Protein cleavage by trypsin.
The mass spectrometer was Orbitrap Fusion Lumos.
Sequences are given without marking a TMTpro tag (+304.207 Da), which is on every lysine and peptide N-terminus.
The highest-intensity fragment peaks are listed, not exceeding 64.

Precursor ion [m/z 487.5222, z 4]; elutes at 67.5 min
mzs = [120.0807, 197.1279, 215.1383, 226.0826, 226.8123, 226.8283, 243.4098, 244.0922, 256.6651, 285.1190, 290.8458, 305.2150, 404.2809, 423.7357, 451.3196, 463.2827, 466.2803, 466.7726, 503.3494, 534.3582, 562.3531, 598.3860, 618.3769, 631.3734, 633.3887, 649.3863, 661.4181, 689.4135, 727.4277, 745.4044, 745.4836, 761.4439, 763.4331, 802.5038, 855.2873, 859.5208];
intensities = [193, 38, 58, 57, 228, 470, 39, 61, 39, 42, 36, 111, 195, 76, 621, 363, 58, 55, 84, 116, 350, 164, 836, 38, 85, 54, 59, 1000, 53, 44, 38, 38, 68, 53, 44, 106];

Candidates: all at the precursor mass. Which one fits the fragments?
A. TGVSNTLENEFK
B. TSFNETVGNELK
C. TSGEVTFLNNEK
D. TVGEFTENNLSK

Answer: A

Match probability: 0.99
Peak assignments:
- 451.3196: y1
- 463.2827: b2
- 562.3531: b3
- 120.0807: Imm-F
- 598.3860: y2
- 534.3582: a3
- 305.2150: whole tag
- 763.4331: b5
- 649.3863: b4
- 727.4277: y3
- 745.4044: b5-H2O
- 631.3734: b4-H2O